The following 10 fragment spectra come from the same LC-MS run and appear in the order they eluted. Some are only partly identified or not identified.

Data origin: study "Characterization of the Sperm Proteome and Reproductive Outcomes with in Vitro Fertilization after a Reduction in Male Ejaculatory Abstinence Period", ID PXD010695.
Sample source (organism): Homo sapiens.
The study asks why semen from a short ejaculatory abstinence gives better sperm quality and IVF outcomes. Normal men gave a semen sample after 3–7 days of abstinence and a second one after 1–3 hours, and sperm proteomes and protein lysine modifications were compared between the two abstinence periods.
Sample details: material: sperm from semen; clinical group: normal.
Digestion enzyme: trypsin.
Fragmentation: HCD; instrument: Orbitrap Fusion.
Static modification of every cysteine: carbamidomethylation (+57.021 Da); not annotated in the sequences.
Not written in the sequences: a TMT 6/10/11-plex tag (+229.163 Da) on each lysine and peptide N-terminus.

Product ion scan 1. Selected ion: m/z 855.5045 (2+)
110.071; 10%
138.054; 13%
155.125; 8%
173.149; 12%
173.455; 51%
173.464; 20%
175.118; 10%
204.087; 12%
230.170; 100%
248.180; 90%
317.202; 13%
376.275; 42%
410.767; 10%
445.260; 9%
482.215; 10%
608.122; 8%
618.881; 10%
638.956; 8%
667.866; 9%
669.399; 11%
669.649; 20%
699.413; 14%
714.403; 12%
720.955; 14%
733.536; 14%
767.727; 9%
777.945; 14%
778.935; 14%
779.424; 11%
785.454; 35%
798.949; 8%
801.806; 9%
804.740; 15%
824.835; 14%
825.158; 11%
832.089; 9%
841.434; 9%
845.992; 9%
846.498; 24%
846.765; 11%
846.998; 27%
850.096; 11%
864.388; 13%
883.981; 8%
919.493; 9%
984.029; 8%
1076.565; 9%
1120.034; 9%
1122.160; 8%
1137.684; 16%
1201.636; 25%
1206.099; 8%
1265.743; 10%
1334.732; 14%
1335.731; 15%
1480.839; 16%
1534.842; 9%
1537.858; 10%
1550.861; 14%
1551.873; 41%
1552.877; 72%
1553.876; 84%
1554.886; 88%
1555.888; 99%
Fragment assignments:
y1 +K: 376.275
y2 +K: 733.536
y5 +CML: 1137.684
y6 +Q: 1265.743
b1 +S: 317.202
b2 +Q: 445.260
b5 +QCM: 864.388
b7 +LK: 1334.732
b7++: 667.866
precursor-H2O++: 846.498
cleaved tag: 230.170
precursor-H2O++ iso1: 846.998
b7 iso1: 1335.731
Shortlist:
- SQQCMLKK (75%)
- other (25%)

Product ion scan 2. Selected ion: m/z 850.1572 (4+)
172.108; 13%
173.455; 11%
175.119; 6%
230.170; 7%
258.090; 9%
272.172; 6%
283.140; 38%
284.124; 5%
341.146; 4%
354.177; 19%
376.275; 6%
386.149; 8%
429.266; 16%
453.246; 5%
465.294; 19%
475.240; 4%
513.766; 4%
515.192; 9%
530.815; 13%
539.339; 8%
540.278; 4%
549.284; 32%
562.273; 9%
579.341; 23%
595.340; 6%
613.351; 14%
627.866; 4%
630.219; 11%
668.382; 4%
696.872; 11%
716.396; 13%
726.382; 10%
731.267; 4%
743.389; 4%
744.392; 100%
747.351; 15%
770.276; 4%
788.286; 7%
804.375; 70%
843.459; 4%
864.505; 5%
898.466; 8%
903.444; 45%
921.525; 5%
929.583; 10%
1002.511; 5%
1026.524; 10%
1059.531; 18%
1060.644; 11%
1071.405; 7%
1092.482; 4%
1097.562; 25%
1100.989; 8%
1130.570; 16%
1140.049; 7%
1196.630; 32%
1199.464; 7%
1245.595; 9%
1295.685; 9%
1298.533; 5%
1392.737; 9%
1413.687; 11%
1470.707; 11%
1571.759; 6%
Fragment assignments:
y1 +R: 175.119
y3 +WN: 475.240
y4 +S: 562.273
y6 +GQ: 747.351
y7 +G: 804.375
y8 +V: 903.444
y9 +V: 1002.511
y10 +G: 1059.531
y11 +A: 1130.570
y12 +D: 1245.595
y14 +PA: 1413.687
y15 +G: 1470.707
y16 +T: 1571.759
y21++: 1100.989
b2 +AQ: 429.266
b4 +PS: 613.351
b5 +M: 744.392
b7 +PG: 898.466
b8 +Q: 1026.524
b9 +A: 1097.562
b10 +V: 1196.630
y21-NH3++: 1092.482
b4-H2O: 595.340
b5-H2O: 726.382
a5: 716.396
internal-PC: 258.090
internal-PGQ: 283.140
internal-PAD: 284.124
internal-GPAD: 341.146
internal-PGQA: 354.177
internal-PCQ: 386.149
internal-PGQAV: 453.246
internal-PCQE: 515.192
internal-PCQED: 630.219
internal-PCQEDT: 731.267
cleaved tag: 230.170
Shortlist:
- AQPSMPGQAVPCQEDTGPADAGVVGGQSWNR with an M+1 precursor (99%)
Chemical formula: C139[13C]4H223N42[15N]O49S2
Matched intensity: 70%

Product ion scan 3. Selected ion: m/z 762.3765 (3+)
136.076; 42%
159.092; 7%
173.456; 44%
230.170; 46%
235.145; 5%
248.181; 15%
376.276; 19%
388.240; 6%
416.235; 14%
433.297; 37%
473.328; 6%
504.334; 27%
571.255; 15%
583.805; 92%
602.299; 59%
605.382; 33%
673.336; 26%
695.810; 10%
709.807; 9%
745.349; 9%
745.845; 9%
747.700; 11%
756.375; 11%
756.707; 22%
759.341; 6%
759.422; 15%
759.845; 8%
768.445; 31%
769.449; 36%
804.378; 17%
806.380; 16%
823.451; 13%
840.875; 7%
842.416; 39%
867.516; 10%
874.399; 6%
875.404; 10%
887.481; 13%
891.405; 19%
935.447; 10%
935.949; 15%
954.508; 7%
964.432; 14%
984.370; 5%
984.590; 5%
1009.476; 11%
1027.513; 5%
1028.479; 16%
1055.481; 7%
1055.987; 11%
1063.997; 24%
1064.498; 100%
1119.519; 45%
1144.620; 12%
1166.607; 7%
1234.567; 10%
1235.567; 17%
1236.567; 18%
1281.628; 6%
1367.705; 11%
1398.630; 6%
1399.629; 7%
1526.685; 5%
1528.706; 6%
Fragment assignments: nothing assigned
Shortlist: unassigned

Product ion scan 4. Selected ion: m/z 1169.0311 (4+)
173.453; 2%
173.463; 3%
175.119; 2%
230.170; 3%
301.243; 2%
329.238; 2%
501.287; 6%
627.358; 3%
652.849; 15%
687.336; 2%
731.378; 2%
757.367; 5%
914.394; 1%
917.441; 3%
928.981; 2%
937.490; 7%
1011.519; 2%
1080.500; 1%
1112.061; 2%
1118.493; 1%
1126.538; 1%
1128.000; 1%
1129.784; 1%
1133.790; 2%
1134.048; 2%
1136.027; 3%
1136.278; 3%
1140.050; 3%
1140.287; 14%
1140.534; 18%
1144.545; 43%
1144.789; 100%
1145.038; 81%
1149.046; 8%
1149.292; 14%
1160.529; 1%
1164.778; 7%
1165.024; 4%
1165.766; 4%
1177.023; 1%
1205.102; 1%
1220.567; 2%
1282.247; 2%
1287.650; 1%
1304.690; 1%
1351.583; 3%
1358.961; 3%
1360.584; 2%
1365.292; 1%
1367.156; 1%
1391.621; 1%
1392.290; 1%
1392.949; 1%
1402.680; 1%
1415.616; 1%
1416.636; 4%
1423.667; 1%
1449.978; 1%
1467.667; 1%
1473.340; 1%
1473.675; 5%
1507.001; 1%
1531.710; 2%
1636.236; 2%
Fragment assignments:
y1 +R: 175.119
y5: 627.358
y10: 1304.690
y10++: 652.849
y15++: 937.490
y18++ +YAD: 1112.061
y20++ +SV: 1205.102
y23++ +NCY: 1423.667
y25++ +SE: 1531.710
y34+++: 1391.621
b1 +V: 329.238
b3 +GD: 501.287
b5 +TE: 731.378
b7 +GE: 917.441
b8 +Y: 1080.500
b10++ +HR: 687.336
b14++: 914.394
y8-NH3: 1011.519
y11-NH3: 1402.680
y15-NH3++: 928.981
b12-H3PO4++: 757.367
b19-H3PO4++: 1177.023
b22-H3PO4++: 1351.583
b23-H3PO4++: 1415.616
b27-H3PO4++: 1636.236
a1: 301.243
precursor-H3PO4++++: 1144.545
precursor-NH3++++: 1164.778
cleaved tag: 230.170
precursor-H3PO4++++ iso1: 1144.789
precursor-H3PO4++++ iso2: 1145.038
precursor-NH3++++ iso1: 1165.024
Shortlist:
- VGDTEGEYHRAS(+79.97)SENCYSVYADQVNIDYLMNRPQNLR (85%)
- other (15%)
Chemical formula: C192[13C]4H300N56[15N]O70PS2
Error: +0.0 ppm
Matched intensity: 73%

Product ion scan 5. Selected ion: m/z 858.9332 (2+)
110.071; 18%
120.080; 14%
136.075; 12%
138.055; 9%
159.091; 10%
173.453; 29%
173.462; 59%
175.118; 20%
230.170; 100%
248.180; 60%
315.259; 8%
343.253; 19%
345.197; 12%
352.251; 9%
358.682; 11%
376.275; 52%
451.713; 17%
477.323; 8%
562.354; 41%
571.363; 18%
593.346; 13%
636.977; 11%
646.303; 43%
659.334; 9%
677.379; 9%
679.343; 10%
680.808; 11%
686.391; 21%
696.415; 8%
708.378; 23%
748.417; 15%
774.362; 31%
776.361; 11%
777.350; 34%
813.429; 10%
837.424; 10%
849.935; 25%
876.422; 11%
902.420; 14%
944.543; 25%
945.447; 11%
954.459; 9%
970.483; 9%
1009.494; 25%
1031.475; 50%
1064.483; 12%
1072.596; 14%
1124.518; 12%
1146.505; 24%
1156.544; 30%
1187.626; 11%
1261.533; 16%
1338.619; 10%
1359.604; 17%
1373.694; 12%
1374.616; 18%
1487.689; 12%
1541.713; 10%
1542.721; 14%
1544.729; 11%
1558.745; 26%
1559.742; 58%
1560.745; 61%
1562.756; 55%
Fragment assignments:
y1 +K: 376.275
y6: 1031.475
y7 +D: 1146.505
y8 +D: 1261.533
y9 +L: 1374.616
b1 +I: 343.253
b3 +LD: 571.363
b4 +D: 686.391
a1: 315.259
precursor-H2O++: 849.935
immonium W: 159.091
cleaved tag: 230.170
Shortlist:
- ILDDWGETCK with a sodium ion in place of a proton (+21.982 Da); the site is not settled (90%)

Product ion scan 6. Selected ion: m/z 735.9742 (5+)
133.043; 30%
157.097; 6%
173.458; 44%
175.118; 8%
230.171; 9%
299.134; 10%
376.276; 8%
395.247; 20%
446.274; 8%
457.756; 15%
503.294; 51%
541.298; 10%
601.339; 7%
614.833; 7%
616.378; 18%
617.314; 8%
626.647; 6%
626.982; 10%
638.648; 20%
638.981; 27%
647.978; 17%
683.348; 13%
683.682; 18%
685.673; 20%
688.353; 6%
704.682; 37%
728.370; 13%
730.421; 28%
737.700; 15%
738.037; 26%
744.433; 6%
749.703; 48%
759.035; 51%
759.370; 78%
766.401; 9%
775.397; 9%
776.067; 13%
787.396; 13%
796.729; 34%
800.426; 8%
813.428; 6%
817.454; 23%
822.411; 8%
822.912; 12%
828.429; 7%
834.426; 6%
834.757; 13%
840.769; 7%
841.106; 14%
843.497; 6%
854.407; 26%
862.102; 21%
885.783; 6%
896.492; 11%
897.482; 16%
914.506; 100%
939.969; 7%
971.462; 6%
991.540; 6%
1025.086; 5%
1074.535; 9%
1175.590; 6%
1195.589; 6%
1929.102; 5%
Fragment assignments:
y1 +R: 175.118
y4 +TGL: 446.274
y5 +G: 503.294
y6 +L: 616.378
y7 +N: 730.421
y8 +S: 817.454
y9 +P: 914.506
y9++: 457.756
y10 +C: 1074.535
y11 +T: 1175.590
b3++ +SKD: 395.247
b5++ +YE: 541.298
b6++ +F: 614.833
b7++ +M(+15.99): 688.353
b9++ +W(+31.99)N: 854.407
b11++ +PH: 971.462
b11+++: 647.978
b12+++ +L: 685.673
b13+++ +G: 704.682
b14+++ +Y: 759.035
b15+++ +I: 796.729
b16+++ +L: 834.426
y8-NH3: 800.426
y9-H2O: 896.492
y9-NH3: 897.482
internal-PSN: 299.134
immonium C(cam): 133.043
cleaved tag: 230.171
b14+++ iso1: 759.370
b16+++ iso1: 834.757
Shortlist:
- SKDYEFM(+15.99)W(+31.99)NPHLGYILTCPSNLGTGLR (85%)
- other (15%)
Chemical formula: C159[13C]8H253N39[15N]2O48S2
Error: +2.1 ppm
Matched intensity: 61%

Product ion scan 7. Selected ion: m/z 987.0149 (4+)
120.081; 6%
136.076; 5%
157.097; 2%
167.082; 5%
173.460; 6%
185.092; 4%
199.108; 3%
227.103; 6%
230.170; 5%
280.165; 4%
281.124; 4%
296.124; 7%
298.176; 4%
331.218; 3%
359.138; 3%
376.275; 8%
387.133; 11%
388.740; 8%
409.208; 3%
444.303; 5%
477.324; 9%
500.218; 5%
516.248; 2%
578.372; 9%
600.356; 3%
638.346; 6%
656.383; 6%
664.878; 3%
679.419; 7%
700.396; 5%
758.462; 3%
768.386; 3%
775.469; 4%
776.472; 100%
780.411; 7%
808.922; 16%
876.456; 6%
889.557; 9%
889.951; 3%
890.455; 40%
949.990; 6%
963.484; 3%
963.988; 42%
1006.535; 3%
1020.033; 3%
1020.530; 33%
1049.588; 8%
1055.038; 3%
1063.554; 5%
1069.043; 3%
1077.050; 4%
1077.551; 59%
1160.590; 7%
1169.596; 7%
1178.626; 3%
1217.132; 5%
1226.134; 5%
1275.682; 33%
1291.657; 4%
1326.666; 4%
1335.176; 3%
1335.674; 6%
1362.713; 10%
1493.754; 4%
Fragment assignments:
y1 +K: 376.275
y2 +T: 477.324
y3 +T: 578.372
y4 +T: 679.419
y5 +P: 776.472
y5++: 388.740
y6 +L: 889.557
y7 +C: 1049.588
y8 +E: 1178.626
y9 +P: 1275.682
y9++: 638.346
y10 +S: 1362.713
y11 +M: 1493.754
b1 +T: 331.218
b2 +L: 444.303
b4 +PD: 656.383
b7++ +KGE: 600.356
b8++ +E: 664.878
b9++ +A: 700.396
b10++ +C: 780.411
b11++ +G: 808.922
b12++ +Y: 890.455
b13++ +F: 963.988
b14++ +L: 1020.530
b15++ +N: 1077.551
b17++ +PS: 1169.596
b18++ +L: 1226.134
b19++ +M: 1291.657
b20++ +S: 1335.176
y5-H2O: 758.462
b15-NH3++: 1069.043
b17-H2O++: 1160.590
b18-H2O++: 1217.132
b20-NH3++: 1326.666
internal-PS-CO: 157.097
internal-PS-H2O: 167.082
internal-PS: 185.092
internal-PT: 199.108
internal-PE: 227.103
internal-PSL-H2O: 280.165
internal-PSL: 298.176
internal-PEC: 387.133
internal-PECL: 500.218
internal-PSLMS: 516.248
immonium F: 120.081
immonium Y: 136.076
cleaved tag: 230.170
b20++ iso1: 1335.674
Shortlist:
- TLPDKGEEACGYFLNPSLMSPECLPTTTK with an M+1 precursor (99%)
Chemical formula: C165[13C]12H282N37[15N]3O54S3
Matched intensity: 89%

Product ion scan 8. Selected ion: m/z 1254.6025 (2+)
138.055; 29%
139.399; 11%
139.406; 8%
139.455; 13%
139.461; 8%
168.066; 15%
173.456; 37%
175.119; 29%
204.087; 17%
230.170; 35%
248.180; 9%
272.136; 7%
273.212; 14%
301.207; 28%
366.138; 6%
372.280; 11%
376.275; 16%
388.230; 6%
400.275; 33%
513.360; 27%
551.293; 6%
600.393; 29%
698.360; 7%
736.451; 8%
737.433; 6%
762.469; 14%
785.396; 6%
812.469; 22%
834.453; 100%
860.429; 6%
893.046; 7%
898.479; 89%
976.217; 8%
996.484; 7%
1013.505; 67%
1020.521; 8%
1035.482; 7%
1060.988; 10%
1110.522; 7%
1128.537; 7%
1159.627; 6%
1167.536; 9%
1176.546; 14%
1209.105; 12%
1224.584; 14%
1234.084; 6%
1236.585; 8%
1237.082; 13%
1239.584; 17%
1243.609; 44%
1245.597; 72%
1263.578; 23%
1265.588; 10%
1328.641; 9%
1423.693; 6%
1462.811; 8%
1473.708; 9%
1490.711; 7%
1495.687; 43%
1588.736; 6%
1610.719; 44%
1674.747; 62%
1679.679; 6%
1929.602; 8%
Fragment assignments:
y1 +R: 175.119
y3 +VN: 388.230
y4 +Y: 551.293
y5 +F: 698.360
y6 +S: 785.396
y7 +L: 898.479
y8 +D: 1013.505
y9 +D: 1128.537
y11 +SI: 1328.641
y14 +GEC: 1674.747
b1 +A: 301.207
b2 +V: 400.275
b3 +I: 513.360
b4 +S: 600.393
b6 +PD(+21.98): 834.453
b8 +GE: 1020.521
b12: 1495.687
b13 +D: 1610.719
y2-NH3: 272.136
y8-NH3: 996.484
y9-H2O: 1110.522
y10-NH3: 1224.584
a1: 273.212
a2: 372.280
precursor-H2O++: 1245.597
cleaved tag: 230.170
Shortlist:
- AVISPDGECSIDDLSFYVNR plus a sodium ion in place of a proton (+21.982 Da), site not determined (90%)

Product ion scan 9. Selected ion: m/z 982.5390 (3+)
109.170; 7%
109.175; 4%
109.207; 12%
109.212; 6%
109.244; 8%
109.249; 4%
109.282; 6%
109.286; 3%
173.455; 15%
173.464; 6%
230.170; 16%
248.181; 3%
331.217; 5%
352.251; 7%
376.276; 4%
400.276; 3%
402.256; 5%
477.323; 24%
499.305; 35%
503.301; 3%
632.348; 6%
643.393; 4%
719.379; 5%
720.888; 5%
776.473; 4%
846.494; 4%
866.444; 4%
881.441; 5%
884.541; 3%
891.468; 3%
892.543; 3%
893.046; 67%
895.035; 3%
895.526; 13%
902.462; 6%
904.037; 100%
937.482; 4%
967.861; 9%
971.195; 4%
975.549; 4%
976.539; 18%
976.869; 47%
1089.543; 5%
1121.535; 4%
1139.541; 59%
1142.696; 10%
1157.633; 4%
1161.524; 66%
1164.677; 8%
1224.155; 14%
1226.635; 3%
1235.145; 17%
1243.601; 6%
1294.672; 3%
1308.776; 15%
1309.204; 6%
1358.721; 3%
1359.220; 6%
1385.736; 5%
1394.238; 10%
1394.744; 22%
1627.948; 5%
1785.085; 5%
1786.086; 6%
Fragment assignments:
y1 +K: 376.276
y2 +T: 477.323
y5 +ALD: 776.473
y9: 1142.696
y14: 1785.085
y14++: 893.046
y19++: 1157.633
b1 +T: 331.217
b2 +A: 402.256
b3 +T: 503.301
b4 +E: 632.348
b5 +S: 719.379
b6 +F: 866.444
b7 +A: 937.482
b9 +SD(+21.98): 1161.524
b14++: 902.462
b21++: 1235.145
y14-NH3++: 884.541
b21-NH3++: 1226.635
precursor-H2O+++: 976.539
precursor-NH3+++: 976.869
internal-PILYR: 643.393
cleaved tag: 230.170
y14 iso1: 1786.086
Shortlist:
- TATESFASDPILYRPVAVALDTK plus a sodium ion in place of a proton (+21.982 Da), site not determined (90%)

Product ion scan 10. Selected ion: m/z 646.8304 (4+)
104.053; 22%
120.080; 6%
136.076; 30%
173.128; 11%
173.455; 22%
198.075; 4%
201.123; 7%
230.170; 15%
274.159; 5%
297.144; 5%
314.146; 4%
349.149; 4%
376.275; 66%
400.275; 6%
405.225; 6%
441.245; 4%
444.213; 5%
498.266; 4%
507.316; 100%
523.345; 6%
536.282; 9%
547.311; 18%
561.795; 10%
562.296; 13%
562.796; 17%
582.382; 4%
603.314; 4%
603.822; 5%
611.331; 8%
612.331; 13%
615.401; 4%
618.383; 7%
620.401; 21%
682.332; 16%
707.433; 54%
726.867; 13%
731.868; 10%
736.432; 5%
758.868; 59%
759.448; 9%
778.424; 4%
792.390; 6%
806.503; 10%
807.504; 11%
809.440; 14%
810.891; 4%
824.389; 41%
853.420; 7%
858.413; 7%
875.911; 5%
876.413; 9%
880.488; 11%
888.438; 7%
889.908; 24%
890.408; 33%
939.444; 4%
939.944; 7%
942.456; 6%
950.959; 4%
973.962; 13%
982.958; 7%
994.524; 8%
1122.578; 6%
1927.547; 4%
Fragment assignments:
y1 +K: 376.275
y2 +M: 507.316
y3 +L: 620.401
y4 +S: 707.433
y5 +V: 806.503
y10++: 682.332
y11++ +V: 731.868
y14++ +ANQ: 888.438
b2 +GL: 400.275
b3 +M(+15.99): 547.311
b5 +VY: 809.440
b6 +A: 880.488
b7 +N: 994.524
b8 +Q: 1122.578
b4-CH4SO: 582.382
internal-SL-CO: 173.128
internal-SL: 201.123
internal-ANQ: 314.146
internal-YAN: 349.149
immonium M: 104.053
immonium Y: 136.076
cleaved tag: 230.170
Shortlist:
- GLM(+15.99)VYANQVASDMMVSLMK plus a sodium ion in place of a proton (+21.982 Da), site not determined (90%)